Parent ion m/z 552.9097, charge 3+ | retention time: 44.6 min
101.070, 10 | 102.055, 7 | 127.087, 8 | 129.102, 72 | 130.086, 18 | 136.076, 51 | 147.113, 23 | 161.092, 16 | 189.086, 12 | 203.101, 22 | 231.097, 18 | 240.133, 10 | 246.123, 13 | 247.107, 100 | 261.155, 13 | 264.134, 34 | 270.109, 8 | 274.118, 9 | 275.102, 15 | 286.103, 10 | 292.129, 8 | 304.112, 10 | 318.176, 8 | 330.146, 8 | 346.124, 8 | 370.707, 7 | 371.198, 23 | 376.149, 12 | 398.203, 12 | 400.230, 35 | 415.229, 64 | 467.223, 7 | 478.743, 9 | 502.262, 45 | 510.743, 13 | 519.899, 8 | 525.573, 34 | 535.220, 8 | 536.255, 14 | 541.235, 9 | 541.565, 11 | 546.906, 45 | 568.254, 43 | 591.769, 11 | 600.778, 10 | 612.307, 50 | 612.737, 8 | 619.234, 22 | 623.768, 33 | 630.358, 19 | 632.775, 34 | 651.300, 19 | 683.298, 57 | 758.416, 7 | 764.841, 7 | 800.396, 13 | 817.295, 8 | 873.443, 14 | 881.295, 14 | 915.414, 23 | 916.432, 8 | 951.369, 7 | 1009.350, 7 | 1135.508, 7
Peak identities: 147.11 is y(1), 261.16 is y(2), 318.18 is y(3), 415.23 is y(4), 502.26 is y(5), 630.36 is y(6), 758.42 is y(7), 873.44 is y(8), 510.74 is y(9)^2+, 1135.51 is y(10), 568.25 is y(10)^2+, 632.78 is y(11)^2+, 683.30 is y(12)^2+, 764.84 is y(13)^2+, 292.13 is b(2), 129.10 is y(1)-H2O, 130.09 is y(1)-NH3, 398.20 is y(4)-NH3, 370.71 is y(7)-H2O^2+, 371.20 is y(7)-NH3^2+, 478.74 is y(9)-CH4SO^2+, 536.26 is y(10)-CH4SO^2+, 600.78 is y(11)-CH4SO^2+, 623.77 is y(11)-H2O^2+, 651.30 is y(12)-CH4SO^2+, 274.12 is b(2)-H2O, 275.10 is b(2)-NH3, 376.15 is b(3)-NH3, 619.23 is b(5)-H2O, 881.30 is b(7)-H2O, 1009.35 is b(8)-H2O, 612.74 is b(10)-H2O^2+, 101.07 is a(1), 264.13 is a(2), 546.91 is precursor-H2O^3+, 203.10 is internal TE-CO, 231.10 is internal TE, 346.12 is internal TED, 102.06 is E immonium, 136.08 is Y immonium
Peptide: QYTEDM(+15.99)DQKSPGNK - high, 99%
Modifications: oxidation on M6; Elemental formula: C67H105N19O28S; Error: -1.5 ppm; Matched intensity: 67%; Cleavages seen: 13 of 13; From protein: GATOR2 complex protein MIOS (MIOS, Q9NXC5); Neutral mass: 1655.707 Da; Residues the ladder does not order: none

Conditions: The sample analysed here came from Homo sapiens. The digest was prepared with trypsin. Fragmentation by HCD.